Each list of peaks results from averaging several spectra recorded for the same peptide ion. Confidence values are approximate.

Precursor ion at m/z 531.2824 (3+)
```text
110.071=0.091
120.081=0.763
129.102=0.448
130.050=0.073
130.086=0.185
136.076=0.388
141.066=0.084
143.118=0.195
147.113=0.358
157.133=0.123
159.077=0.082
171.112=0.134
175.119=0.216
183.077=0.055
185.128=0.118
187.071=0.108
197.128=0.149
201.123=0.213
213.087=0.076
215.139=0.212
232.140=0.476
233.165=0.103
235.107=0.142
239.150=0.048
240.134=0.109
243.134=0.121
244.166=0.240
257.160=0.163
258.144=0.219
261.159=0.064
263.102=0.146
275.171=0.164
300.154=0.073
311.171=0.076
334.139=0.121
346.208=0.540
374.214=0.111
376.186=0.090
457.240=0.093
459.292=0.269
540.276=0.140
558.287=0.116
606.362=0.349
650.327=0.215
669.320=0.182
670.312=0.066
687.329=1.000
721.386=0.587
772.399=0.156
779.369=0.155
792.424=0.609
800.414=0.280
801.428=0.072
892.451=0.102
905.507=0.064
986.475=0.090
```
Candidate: KQAETEIADFIAQK (high, 99%)
Modified residues: none
Formula: C70H114N18O24
Calculated mass: 1590.8253 Da
Bonds covered: 11 of 13
Species: Escherichia coli
Annotated peaks: 147.113 y1, 275.171 y2, 346.208 y3, 459.292 y4, 606.362 y5, 721.386 y6, 792.424 y7, 905.507 y8, 257.160 b2, 457.240 b4, 558.287 b5, 687.329 b6, 800.414 b7, 986.475 b9, 129.102 y1-H2O, 130.086 y1-NH3, 258.144 y2-NH3, 239.150 b2-H2O, 240.134 b2-NH3, 120.081 b2-H2O^2, 311.171 b3-NH3, 540.276 b5-H2O, 669.320 b6-H2O, 650.327 b12-H2O^2, 157.133 internal IA-CO, 159.077 internal AD-CO, 185.128 internal IA, 187.071 internal AD, 215.139 internal EI-CO, 233.165 internal FI-CO, 235.107 internal DF-CO, 243.134 internal EI, 261.159 internal FI, 263.102 internal DF, 300.154 internal IAD, 334.139 internal ADF, 376.186 internal DFI, 670.312 b6-H2O M+1, 801.428 b7 M+1

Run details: The sample derives from Escherichia coli. Fragmentation by HCD.